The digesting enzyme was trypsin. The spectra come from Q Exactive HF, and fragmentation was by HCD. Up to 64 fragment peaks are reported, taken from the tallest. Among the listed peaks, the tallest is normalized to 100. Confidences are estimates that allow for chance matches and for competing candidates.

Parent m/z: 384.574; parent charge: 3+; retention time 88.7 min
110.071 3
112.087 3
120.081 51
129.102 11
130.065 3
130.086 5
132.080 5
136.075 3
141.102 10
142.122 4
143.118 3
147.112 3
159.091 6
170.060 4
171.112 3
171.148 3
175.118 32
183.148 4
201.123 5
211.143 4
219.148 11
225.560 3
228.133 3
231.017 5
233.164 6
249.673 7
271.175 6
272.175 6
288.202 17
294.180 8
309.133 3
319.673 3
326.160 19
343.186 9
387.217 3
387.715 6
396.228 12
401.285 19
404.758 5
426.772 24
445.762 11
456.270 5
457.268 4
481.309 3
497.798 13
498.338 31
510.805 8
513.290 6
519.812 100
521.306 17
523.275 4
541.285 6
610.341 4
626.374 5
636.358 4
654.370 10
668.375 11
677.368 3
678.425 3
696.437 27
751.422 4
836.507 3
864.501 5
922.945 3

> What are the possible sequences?
LWRPTPLIR
P(correct): 99%

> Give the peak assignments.
imm(R-NH3): 112.087
imm(W): 159.091
y1: 175.118
int PL-CO: 183.148
int PL: 211.143
y4++: 249.673
y2-NH3: 271.175
a2: 272.175
y2: 288.202
int WR: 343.186
y3: 401.285
y7++: 426.772
b3: 456.270
y4-NH3: 481.309
y4: 498.338
y8-H2O++: 510.805
y8++: 519.812
int WRPT: 541.285
a5: 626.374
b5-H2O: 636.358
b5: 654.370
y6-H2O: 678.425
y6: 696.437
b6: 751.422
a7: 836.507
b7: 864.501